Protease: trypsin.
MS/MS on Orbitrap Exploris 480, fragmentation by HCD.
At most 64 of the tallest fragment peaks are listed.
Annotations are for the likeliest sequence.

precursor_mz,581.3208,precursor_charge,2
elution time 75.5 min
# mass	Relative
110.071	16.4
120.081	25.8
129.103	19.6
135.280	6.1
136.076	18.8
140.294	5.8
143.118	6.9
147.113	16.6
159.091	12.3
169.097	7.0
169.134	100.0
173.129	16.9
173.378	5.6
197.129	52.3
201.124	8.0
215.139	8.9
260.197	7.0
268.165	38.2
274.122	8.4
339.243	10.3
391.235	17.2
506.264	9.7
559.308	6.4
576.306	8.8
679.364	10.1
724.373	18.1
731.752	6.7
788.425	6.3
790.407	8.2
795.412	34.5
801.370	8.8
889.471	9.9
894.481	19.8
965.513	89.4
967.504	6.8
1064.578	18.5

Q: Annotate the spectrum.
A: 147.113 y1 | 260.197 y2 | 391.235 y3 | 506.264 y4 | 724.373 y6 | 795.412 y7 | 894.481 y8 | 965.513 y9 | 1064.578 y10 | 197.129 b2 | 268.165 b3 | 129.103 y1-H2O | 169.134 a2 | 120.081 immonium F

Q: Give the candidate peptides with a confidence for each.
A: PVAVAFADMLK (confidence 0.99)